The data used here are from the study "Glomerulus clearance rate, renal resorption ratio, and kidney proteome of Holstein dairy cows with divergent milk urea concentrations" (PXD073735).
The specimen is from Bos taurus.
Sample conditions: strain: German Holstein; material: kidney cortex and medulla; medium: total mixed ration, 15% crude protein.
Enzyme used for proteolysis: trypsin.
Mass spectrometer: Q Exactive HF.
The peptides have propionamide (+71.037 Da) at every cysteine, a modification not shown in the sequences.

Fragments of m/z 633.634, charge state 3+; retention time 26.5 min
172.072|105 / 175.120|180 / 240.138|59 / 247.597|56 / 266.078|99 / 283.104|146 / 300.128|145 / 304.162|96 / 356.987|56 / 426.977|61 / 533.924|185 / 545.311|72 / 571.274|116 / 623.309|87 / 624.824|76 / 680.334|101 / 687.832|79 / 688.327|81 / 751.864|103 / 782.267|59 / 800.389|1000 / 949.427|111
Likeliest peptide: NGQPQEHYWLRGEER
Est. probability: 0.99
Mods: none
Theoretical neutral mass: 1897.8820 Da
Bond coverage: 7 of 14
Order not shown by the fragments: N1-G2, H7-E13
Fragment assignments:
- 175.120: y1
- 304.162: y2
- 623.309: y9++
- 687.832: y10++
- 751.864: y11++
- 800.389: y12++
- 533.924: y12+++
- 172.072: b2
- 300.128: b3
- 283.104: b3-NH3